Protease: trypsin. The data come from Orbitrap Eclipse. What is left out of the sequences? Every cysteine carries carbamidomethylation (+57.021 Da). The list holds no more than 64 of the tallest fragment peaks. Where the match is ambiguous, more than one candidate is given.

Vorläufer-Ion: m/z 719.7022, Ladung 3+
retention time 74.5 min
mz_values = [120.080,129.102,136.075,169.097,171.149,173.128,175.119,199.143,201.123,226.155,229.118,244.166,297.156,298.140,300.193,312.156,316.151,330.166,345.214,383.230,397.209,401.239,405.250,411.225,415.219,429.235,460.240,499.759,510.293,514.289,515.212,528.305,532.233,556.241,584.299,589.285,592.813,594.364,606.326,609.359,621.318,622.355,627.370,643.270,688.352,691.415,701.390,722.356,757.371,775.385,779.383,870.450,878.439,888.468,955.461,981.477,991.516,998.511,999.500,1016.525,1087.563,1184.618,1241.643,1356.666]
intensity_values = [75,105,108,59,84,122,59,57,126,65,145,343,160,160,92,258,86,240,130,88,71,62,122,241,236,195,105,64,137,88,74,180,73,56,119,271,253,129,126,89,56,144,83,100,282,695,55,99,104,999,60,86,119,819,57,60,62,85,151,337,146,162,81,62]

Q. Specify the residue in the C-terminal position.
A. Lysine (K).

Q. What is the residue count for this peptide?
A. Number of residues: 21.

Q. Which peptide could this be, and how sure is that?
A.
- IDTVVVSSN(+0.98)GPAQLSVEDTPK - 98%

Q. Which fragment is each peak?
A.
y2 244.166
y3 345.214
y4 460.240
y5 589.285
y6 688.352
y7 775.385
y8 888.468
y9 1016.525
y10 1087.563
y11 1184.618
y11 2+ 592.813
y12 1241.643
y12 2+ 621.318
y13 1356.666
y14 2+ 722.356
b2 229.118
b3 330.166
b4 429.235
b5 528.305
b6 627.370
y1-H2O 129.102
y2-H2O 226.155
y7-H2O 757.371
y8-H2O 870.450
y9-H2O 998.511
y9-NH3 999.500
y9-H2O 2+ 499.759
y11-NH3 2+ 584.299
b3-H2O 312.156
b4-H2O 411.225
b5-H2O 510.293
b6-H2O 609.359
a2 201.123
a4 401.239
int. PA 169.097
int. VV-CO 171.149
int. VV 199.143
int. PAQ 297.156
int. DTV-H2O 298.140
int. TVV 300.193
int. DTV 316.151
int. DTVV 415.219

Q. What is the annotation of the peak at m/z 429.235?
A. That's b4 at m/z 429.235, in other words the first 4 residues (IDTV), charge 1+.